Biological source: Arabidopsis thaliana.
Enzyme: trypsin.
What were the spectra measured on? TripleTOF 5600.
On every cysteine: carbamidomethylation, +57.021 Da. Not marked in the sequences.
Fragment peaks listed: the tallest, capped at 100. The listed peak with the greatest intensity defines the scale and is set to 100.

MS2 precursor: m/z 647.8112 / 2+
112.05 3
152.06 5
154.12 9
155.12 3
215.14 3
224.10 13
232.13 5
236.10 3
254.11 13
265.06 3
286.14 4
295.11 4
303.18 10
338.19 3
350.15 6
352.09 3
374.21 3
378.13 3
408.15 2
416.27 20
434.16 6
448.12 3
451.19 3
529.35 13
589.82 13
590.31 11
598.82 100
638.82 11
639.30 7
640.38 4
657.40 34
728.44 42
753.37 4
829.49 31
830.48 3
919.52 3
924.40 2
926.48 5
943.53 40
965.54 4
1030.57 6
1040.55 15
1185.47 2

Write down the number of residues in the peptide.
Residue count: 12.

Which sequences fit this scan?
S(ph)PSNTAQILAGR, confident, 99%

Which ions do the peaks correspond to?
598.82 is precursor-H3PO4²⁺; 728.44 is y7; 943.53 is y9; 657.40 is y6; 829.49 is y8; 254.11 is b3-H3PO4; 529.35 is y5; 303.18 is y3; 639.30 is precursor-NH3²⁺; 1030.57 is y10; 640.38 is y6-NH3; 265.06 is b2; 352.09 is b3; 448.12 is b4-H2O

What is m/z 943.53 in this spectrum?
m/z 943.53 is identified as y9, representing the last 9 residues (NTAQILAGR), charge 1+.

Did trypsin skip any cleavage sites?
Zero missed sites.

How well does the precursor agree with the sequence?
The m/z calculates to 647.8112, so the error is 0.0 ppm.

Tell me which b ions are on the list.
b2 and b3.